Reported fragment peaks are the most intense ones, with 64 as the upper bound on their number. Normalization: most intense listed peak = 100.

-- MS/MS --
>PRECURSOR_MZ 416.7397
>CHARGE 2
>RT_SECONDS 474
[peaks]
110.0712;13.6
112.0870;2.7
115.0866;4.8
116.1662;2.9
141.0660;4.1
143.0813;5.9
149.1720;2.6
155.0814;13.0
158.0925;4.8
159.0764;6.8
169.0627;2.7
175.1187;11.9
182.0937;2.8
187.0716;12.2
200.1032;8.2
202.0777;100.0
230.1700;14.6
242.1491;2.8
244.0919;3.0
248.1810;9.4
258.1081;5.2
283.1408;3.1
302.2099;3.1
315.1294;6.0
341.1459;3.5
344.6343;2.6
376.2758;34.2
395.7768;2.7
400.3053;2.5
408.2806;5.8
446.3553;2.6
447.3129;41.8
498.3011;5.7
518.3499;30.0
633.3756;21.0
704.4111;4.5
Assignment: GAADAAK[TMT6plex]
How sure: 99%
Chemical formula: C32[13C]4H62N9[15N]O12 | Mass error: -0.6 ppm | Cleavages seen: 5 of 6 | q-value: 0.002
Assigned peaks: b3-H2O = 182.0937; b3 = 200.1032; tag ion = 230.1700; int(AAD) = 258.1081; b4 = 315.1294; y1 = 376.2758; y2 = 447.3129; y3 = 518.3499; y4 = 633.3756; y5 = 704.4111

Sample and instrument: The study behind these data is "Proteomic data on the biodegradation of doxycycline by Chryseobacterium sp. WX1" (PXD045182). The specimen is from Chryseobacterium sp. P567. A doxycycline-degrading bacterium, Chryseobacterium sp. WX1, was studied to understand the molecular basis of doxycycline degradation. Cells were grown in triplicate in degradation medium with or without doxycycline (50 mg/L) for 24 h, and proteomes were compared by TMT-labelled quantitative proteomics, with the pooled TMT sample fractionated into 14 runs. The sample: strain: WX1; material: cells; time: 24 h; medium: doxycycline degradation medium. The proteins had been digested by trypsin. MS/MS on Orbitrap Exploris 480, fragmentation by HCD.